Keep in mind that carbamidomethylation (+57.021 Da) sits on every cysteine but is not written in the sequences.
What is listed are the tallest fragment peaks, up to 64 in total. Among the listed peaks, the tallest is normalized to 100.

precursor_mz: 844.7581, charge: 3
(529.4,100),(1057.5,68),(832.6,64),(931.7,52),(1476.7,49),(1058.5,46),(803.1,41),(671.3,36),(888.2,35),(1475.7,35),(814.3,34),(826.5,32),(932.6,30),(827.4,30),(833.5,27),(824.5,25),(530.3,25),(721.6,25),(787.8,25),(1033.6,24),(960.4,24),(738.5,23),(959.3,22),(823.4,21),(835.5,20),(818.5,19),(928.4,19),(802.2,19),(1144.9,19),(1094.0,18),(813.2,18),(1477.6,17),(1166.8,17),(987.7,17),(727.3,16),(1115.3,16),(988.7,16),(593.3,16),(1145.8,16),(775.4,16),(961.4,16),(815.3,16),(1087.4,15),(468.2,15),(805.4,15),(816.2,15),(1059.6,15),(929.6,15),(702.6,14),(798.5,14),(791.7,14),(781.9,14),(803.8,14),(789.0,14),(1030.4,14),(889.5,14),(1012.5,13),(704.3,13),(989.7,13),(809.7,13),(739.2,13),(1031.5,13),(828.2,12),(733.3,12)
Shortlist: not identified
Neutral mass: 2531.252 Da

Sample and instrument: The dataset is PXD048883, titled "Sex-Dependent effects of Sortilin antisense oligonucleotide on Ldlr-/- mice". Material from Mus musculus was analysed. Sample details: material: aortic arch; genotype: Ldlr knockout; medium: high-fat diet; time: 15 weeks of treatment; treatment: control antisense oligonucleotide (ASO-CT). Protein digestion was performed with trypsin. MS2 spectra: CID, acquired on Orbitrap Fusion Lumos. Fragments were measured at unit resolution, so match them within 0.5 m/z.